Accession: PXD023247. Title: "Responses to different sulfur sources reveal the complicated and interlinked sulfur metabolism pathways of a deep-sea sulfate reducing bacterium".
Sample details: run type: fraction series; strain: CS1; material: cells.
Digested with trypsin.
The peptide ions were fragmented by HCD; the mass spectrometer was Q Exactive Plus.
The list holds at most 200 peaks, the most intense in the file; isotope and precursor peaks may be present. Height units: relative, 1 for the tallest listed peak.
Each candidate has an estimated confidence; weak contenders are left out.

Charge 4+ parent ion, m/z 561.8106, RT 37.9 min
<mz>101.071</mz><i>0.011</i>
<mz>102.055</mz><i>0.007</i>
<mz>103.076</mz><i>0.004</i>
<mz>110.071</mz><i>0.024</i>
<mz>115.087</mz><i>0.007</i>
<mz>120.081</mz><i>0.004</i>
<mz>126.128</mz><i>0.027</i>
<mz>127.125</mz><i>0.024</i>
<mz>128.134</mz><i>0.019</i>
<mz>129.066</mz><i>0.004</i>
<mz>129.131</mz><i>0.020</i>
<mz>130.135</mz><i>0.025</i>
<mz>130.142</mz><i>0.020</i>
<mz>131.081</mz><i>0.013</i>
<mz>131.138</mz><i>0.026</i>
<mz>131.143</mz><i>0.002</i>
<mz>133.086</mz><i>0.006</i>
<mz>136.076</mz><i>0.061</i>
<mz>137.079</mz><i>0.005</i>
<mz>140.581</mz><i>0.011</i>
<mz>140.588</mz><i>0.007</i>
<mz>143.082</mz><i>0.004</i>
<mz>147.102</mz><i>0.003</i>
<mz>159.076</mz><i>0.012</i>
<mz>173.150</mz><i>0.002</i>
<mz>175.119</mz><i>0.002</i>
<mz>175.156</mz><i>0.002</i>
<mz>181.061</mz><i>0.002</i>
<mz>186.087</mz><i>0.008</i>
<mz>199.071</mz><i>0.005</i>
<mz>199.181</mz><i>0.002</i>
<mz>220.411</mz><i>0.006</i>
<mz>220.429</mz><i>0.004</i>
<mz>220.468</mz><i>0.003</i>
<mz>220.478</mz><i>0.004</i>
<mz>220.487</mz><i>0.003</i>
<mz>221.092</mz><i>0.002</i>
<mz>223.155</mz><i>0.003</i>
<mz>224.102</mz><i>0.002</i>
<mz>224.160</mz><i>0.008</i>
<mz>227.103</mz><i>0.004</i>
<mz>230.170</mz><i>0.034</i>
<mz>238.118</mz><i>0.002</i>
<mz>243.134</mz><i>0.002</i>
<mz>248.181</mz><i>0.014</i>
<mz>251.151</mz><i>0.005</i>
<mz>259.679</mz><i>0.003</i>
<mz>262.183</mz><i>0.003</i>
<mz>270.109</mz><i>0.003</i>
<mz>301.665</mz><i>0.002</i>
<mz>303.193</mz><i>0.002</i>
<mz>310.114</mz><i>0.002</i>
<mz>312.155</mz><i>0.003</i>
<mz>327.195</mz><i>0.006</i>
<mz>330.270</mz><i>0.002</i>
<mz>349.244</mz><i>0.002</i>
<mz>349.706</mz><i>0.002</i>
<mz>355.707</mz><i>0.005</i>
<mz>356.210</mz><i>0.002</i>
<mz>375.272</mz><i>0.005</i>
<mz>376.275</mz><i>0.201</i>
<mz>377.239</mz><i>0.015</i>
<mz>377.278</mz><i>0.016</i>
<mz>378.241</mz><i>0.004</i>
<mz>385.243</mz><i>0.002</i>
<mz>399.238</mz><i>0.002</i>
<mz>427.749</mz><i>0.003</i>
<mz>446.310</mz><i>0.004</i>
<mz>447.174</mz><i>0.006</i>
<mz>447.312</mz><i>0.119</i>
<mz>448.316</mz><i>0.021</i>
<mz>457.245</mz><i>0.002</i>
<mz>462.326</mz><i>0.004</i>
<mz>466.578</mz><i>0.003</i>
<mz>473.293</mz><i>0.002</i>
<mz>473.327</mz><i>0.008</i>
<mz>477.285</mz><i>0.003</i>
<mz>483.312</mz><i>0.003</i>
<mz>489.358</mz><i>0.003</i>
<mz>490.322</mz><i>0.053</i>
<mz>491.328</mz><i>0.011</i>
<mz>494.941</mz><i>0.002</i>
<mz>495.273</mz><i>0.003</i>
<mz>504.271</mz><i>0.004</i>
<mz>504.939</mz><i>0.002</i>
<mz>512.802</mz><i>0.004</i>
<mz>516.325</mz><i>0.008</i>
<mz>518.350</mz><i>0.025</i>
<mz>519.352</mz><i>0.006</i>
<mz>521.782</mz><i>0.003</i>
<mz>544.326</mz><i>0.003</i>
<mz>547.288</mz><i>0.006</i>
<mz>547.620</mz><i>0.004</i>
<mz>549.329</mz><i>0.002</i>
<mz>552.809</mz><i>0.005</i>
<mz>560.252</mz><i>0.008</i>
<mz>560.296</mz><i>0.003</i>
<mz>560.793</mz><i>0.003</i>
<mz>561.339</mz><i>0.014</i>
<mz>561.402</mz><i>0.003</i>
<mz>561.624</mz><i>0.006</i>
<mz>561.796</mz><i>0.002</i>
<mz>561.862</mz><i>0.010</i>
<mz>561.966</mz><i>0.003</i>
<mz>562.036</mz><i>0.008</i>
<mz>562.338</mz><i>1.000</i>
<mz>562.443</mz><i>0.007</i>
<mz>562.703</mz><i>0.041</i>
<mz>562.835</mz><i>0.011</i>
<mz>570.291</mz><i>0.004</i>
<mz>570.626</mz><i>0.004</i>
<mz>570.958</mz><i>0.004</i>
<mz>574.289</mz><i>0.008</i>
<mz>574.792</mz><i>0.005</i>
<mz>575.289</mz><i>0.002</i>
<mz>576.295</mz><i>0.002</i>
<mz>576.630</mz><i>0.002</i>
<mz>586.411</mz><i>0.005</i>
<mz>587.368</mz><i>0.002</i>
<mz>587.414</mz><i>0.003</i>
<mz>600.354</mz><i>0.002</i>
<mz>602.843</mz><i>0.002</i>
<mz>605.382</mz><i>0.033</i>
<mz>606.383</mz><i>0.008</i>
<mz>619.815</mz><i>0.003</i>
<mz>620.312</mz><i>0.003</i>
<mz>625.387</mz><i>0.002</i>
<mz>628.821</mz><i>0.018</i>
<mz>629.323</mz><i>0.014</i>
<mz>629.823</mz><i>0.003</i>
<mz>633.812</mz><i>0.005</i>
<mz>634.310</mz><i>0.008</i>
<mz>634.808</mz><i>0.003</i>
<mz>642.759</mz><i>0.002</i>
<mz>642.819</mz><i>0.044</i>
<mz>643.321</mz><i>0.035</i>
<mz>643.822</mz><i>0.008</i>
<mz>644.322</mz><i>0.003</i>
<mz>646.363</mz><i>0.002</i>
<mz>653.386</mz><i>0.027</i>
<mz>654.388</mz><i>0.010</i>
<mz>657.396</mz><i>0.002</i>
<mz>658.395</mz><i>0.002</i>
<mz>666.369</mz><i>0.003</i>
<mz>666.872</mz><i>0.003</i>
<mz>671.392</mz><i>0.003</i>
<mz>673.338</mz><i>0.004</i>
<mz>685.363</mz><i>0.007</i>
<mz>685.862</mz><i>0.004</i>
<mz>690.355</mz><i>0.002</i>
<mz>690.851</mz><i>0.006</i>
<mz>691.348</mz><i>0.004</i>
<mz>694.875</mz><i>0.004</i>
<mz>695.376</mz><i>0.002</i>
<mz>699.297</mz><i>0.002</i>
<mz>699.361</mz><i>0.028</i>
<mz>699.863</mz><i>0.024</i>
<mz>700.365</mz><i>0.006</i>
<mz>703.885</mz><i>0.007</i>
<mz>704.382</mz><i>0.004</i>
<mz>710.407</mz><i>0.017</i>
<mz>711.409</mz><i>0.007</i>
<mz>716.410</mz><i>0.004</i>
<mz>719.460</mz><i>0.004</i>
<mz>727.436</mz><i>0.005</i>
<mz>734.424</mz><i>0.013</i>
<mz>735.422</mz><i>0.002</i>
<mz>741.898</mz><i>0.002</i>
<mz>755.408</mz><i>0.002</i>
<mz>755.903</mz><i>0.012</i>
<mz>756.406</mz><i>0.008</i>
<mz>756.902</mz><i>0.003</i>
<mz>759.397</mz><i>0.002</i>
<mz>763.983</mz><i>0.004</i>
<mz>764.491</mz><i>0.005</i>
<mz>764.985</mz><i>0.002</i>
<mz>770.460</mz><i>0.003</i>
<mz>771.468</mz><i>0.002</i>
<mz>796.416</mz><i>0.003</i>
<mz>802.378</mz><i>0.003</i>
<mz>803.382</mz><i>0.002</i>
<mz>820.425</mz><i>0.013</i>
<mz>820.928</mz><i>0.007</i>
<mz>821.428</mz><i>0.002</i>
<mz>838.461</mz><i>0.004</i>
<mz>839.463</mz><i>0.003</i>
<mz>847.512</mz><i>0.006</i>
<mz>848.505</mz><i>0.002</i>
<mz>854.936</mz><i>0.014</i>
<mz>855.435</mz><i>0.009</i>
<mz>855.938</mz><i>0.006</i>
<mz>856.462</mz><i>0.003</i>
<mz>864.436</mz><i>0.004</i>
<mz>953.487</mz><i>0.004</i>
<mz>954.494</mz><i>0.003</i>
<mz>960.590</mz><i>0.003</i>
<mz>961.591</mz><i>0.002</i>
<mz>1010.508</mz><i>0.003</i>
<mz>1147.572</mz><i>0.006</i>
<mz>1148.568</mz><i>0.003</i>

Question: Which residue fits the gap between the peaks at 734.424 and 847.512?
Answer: With a residue mass of 113.084, leucine or isoleucine (L/I) matches the gap of 113.088.

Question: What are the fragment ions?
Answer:
376.275  y1
447.312  y2
224.160  y2++
518.350  y3
259.679  y3++
605.382  y4
303.193  y4++
734.424  y5
847.512  y6
960.590  y7
549.329  y8++
646.363  y10++
703.885  y11++
796.416  y13++
377.239  b1
490.322  b2
653.386  b3
710.407  b4
838.461  b5
953.487  b6
1010.508  b7
1147.572  b8
574.289  b8++
642.819  b9++
699.361  b10++
466.578  b10+++
755.903  b11++
504.271  b11+++
820.425  b12++
547.288  b12+++
576.295  b13+++
587.368  y4-H2O
716.410  y5-H2O
694.875  y11-H2O++
759.397  y12-NH3++
633.812  b9-H2O++
634.310  b9-NH3++
690.355  b10-H2O++
690.851  b10-NH3++
854.936  b13-H2O++
349.244  a1
462.326  a2
625.387  a3
115.087  internal AA-CO
131.081  internal SA-CO
143.082  internal AA
159.076  internal SA
186.087  internal GQ
221.092  internal YG
223.155  internal HL-CO
243.134  internal LE
251.151  internal HL
310.114  internal N(+0.98)GH
447.174  internal N(+0.98)GHH
101.071  immonium Q
102.055  immonium E
110.071  immonium H
120.081  immonium F
136.076  immonium Y
230.170  tag ion
126.128  tag reporter
127.125  tag reporter
128.134  tag reporter
129.131  tag reporter
130.135  tag reporter
130.142  tag reporter
131.138  tag reporter
131.143  tag reporter
137.079  immonium Y 13C
377.278  y1 13C
378.241  b1 13C
448.316  y2 13C
491.328  b2 13C
519.352  y3 13C
547.620  b12+++ 13C
574.792  b8++ 13C
575.289  b8++ 13C2
576.630  b13+++ 13C
606.383  y4 13C
634.808  b9-NH3++ 13C
643.321  b9++ 13C
643.822  b9++ 13C2
644.322  b9++ 13C3
654.388  b3 13C
691.348  b10-NH3++ 13C
695.376  y11-H2O++ 13C
699.863  b10++ 13C
700.365  b10++ 13C2
704.382  y11++ 13C
711.409  b4 13C
735.422  y5 13C
756.406  b11++ 13C
756.902  b11++ 13C2
820.928  b12++ 13C
821.428  b12++ 13C2
839.463  b5 13C
855.435  b13-H2O++ 13C
855.938  b13-H2O++ 13C2
954.494  b6 13C
961.591  y7 13C
1148.568  b8 13C

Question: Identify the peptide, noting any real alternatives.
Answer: (+229.16)-FLYGQN(+0.98)GHHLLESAAK(+229.16)
Confidence in the match: almost certain
Also possible: none found